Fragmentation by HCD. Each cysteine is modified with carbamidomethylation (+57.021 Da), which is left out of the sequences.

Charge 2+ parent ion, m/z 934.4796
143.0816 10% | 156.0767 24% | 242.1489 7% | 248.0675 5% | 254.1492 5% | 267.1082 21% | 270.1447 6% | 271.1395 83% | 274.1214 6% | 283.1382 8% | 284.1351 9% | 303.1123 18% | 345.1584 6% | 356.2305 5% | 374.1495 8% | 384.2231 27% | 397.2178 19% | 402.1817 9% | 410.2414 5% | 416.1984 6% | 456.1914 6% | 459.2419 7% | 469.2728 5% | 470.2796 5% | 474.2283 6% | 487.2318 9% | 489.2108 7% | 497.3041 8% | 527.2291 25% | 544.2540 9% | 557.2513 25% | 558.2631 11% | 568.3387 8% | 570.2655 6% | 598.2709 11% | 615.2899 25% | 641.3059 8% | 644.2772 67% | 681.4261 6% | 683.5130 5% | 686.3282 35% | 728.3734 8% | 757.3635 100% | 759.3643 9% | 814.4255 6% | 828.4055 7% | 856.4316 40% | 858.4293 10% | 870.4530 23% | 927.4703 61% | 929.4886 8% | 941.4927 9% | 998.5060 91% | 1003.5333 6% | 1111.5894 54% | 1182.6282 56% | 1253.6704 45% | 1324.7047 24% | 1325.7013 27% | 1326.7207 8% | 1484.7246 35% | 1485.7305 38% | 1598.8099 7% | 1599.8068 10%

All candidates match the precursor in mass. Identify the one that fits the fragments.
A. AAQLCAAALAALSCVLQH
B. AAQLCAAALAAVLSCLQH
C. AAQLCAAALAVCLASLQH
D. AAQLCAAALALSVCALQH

Choice B, AAQLCAAALAAVLSCLQH.

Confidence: almost certain
Peak annotations: b2 143.0816 | y1 156.0767 | QL internal 242.1489 | SC internal 248.0675 | y2-NH3 267.1082 | b3 271.1395 | LC internal 274.1214 | y2 284.1351 | CAA internal 303.1123 | LCA internal 345.1584 | a4 356.2305 | CAAA internal 374.1495 | b4 384.2231 | y3 397.2178 | QLC internal 402.1817 | LCAA internal 416.1984 | SCLQ internal 489.2108 | b5-NH3 527.2291 | b5 544.2540 | y4 557.2513 | b6-NH3 598.2709 | b6 615.2899 | y5 644.2772 | b7 686.3282 | b8 757.3635 | y7 856.4316 | b9 870.4530 | y8 927.4703 | b10 941.4927 | y9 998.5060 | b12 1111.5894 | y11 1182.6282 | y12 1253.6704 | y13 1324.7047 | y13 isotope 1325.7013 | y14 1484.7246 | y14 isotope 1485.7305